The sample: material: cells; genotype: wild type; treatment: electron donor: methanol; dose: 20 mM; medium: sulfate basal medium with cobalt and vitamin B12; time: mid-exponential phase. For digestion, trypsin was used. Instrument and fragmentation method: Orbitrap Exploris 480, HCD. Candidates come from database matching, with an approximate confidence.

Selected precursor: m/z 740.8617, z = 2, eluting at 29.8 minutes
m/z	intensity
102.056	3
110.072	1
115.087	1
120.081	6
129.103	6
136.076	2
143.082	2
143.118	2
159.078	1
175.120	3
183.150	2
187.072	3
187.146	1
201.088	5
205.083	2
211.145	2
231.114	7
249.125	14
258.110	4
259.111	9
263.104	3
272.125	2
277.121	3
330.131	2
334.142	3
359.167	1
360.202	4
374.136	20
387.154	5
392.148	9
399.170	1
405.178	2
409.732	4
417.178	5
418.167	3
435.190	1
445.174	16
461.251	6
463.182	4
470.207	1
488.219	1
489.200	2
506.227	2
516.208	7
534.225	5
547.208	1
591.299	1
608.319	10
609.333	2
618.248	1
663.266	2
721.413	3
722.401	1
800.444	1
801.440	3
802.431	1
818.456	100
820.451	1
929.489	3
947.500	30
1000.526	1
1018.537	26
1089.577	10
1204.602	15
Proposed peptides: {"EFDAAEPIFTGQR": 0.99}
Molecular formula: C66H97N17O22 | Monoisotopic mass: 1479.6994 Da | Backbone bonds with an ion: 9 of 12 | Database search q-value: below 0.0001 | Protein match: Integrase (C3Y92_20620, A0A4P6HQU1) | Residues whose order the peaks leave open: E1-F2, P7-I8, G11-Q12
Ion assignments: {"y1": 175.120, "y3": 360.202, "y4": 461.251, "y5": 608.319, "y7": 818.456, "y7 2+": 409.732, "y8": 947.500, "y9": 1018.537, "y10": 1089.577, "y11": 1204.602, "b2": 277.121, "b3": 392.148, "b4": 463.182, "b5": 534.225, "b6": 663.266, "y7-H2O": 800.444, "y8-H2O": 929.489, "y9-H2O": 1000.526, "b2-H2O": 259.111, "b3-H2O": 374.136, "b4-H2O": 445.174, "b5-H2O": 516.208, "a1": 102.056, "a2": 249.125, "a4": 435.190, "a5": 506.227, "int AA-CO": 115.087, "int AA": 143.082, "int TG": 159.078, "int PI-CO": 183.150, "int DA": 187.072, "int AE": 201.088, "int PI": 211.145, "int DAA": 258.110, "int FD": 263.104, "int AAE": 272.125, "int FDA": 334.142, "int DAAE": 387.154, "int FDAA": 405.178, "immonium F": 120.081}